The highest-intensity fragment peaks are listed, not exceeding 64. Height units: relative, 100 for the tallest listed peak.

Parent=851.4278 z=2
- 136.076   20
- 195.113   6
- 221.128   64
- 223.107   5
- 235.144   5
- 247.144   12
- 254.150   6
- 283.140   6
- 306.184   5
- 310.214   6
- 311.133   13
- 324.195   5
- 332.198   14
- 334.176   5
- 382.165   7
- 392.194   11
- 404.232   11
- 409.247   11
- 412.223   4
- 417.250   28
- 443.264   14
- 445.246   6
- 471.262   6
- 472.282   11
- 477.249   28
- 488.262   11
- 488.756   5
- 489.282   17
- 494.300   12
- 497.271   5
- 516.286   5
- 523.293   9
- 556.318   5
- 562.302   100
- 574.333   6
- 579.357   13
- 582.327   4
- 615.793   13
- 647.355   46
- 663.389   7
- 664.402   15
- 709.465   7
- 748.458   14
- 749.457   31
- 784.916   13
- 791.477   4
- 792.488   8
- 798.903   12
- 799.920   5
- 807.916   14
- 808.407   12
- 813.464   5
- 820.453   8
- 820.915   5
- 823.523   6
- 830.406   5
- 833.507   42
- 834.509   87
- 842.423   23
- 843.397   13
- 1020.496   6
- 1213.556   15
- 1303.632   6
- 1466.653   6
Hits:
#1 [Gln->pyro-Glu]-QAGAAGSRMNFRPGVLS (90%)
Formula: C72H116N24O22S; Share of listed intensity explained: 13%
Interpreted peaks: {"precursor-H2O++": 842.423, "b12-NH3": 1213.556, "b12++": 615.793, "b4": 311.133, "b16++": 798.903, "y5": 472.282, "b5": 382.165, "y9": 1020.496, "y8++": 445.246, "a4": 283.140, "y12-NH3": 1303.632, "b15-NH3": 1466.653}

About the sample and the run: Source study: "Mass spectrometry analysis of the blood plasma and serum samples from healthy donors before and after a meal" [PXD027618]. Taxon: Homo sapiens. The sample: material: blood serum; clinical group: healthy; extract: endogenous peptides (below 10 kDa ultrafiltrate, C18 desalted). Was there a digestion step? No, the peptides were measured without protease treatment. MS/MS acquired on Q Exactive HF.